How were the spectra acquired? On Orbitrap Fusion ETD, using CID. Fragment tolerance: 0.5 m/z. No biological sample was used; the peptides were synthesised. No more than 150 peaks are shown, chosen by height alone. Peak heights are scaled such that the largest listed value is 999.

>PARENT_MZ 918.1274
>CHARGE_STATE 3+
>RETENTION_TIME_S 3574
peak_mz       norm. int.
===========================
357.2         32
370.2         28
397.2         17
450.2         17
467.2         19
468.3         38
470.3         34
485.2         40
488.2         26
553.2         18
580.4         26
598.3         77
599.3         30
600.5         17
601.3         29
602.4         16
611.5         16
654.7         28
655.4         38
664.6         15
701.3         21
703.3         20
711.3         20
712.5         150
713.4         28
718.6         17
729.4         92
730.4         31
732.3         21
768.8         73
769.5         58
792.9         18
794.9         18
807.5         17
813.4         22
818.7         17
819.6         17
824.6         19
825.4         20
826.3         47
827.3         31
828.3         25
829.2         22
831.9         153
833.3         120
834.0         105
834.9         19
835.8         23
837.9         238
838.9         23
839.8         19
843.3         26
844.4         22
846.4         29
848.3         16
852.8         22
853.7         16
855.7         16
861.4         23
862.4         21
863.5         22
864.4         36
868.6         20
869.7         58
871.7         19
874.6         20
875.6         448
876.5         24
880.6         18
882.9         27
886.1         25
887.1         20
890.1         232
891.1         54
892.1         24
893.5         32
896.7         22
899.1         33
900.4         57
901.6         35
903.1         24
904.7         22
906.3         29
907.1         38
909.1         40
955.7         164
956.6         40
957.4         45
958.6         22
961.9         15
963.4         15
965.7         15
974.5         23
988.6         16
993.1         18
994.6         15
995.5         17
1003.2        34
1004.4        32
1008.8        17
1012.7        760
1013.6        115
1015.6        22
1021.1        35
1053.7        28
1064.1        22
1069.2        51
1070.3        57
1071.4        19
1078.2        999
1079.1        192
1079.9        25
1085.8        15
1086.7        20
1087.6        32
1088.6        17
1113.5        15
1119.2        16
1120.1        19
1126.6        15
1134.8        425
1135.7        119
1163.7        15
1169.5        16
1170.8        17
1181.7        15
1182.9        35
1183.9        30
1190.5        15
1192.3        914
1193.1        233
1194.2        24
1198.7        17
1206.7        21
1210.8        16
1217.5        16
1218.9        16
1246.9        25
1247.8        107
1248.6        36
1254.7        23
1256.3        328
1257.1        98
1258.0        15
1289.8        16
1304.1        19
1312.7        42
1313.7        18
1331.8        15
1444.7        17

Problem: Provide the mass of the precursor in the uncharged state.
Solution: That works out to 2751.360 Da: (m/z − 1.00728) × 3.

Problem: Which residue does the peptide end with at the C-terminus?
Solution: K = lysine.

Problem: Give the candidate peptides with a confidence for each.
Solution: GALQDLMNMLELDSSGHLDGPGGAILK (prob. 99%)

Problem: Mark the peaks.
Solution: 1078.2 (y21++); 1192.3 (y23++); 1012.7 (y20++); 875.6 (y25+++); 1134.8 (y12 or y22++); 1256.3 (y24++); 837.9 (y24+++); 890.1 (y18++); 955.7 (y19++); 712.5 (y8 or y15++); 833.3 (y17++); 729.4 (b7); 598.3 (b6); 485.2 (b5); 1087.6 (b10); 730.4 (b7 M+1); 599.3 (b6 M+1); 370.2 (b4); 580.4 (b6-H2O); 843.3 (b8); 974.5 (b9); 1088.6 (b10 M+1)

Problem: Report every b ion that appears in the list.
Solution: b4, b5, b6, b7, b8, b9 and b10.

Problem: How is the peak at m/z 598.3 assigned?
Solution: Identity of m/z 598.3: b6 - the first 6 residues (GALQDL), charge 1+.

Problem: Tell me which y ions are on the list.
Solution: y17, y18, y19, y20, y21, y23, y24 and y25.